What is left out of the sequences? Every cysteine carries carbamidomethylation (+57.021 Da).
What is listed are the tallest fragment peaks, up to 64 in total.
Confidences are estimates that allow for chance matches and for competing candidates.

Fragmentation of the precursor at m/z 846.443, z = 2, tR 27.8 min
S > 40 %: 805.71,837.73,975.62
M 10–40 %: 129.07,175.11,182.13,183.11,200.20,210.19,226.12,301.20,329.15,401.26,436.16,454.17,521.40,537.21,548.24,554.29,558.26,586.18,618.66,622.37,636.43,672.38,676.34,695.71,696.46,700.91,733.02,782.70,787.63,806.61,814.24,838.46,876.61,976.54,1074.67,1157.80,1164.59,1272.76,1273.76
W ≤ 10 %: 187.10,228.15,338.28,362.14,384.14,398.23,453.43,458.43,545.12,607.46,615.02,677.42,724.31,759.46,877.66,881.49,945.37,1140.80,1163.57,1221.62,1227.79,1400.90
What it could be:
  QVKDM[Oxidation]VVAEKFPER, 0.99
Calculated mass: 1690.8712 Da
Explained intensity: 51%
From protein: Pyrroline-5-carboxylate reductase (proC, I7F763)
Protein's organism: Mycolicibacterium smegmatis
Precursor neutral mass: 1690.871 Da
Fragment annotation: {"y1 +R": 175.11, "y3 +PE": 401.26, "y4 +F": 548.24, "y5 +K": 676.34, "y6 +E": 805.71, "y7 +A": 876.61, "y8 +V": 975.62, "y9 +V": 1074.67, "y10 +M[Oxidation]": 1221.62, "y12 2+ +KD": 733.02, "y13 2+ +V": 782.70, "b2 +QV": 228.15, "b13 2+": 759.46, "y3-NH3": 384.14, "b2-H2O": 210.19, "b3-H2O": 338.28, "b4-H2O": 453.43, "b4-NH3": 454.17, "a2": 200.20, "p-H2O 2+": 837.73, "y5 iso1": 677.42, "y6 iso1": 806.61, "y7 iso1": 877.66, "y8 iso1": 976.54}

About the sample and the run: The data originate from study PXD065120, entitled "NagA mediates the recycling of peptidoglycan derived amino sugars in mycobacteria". The biological material was derived from Mycolicibacterium smegmatis. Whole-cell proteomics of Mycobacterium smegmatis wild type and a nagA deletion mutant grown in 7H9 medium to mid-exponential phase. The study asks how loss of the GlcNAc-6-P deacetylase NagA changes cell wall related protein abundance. The sample: material: whole cells; medium: Middlebrook 7H9; time: mid-exponential phase (OD600 0.8); genotype: wild type. Digestion was done with trypsin. Note that the instrument was Orbitrap Fusion. Low-resolution MS/MS; allow 0.5 m/z on fragment masses.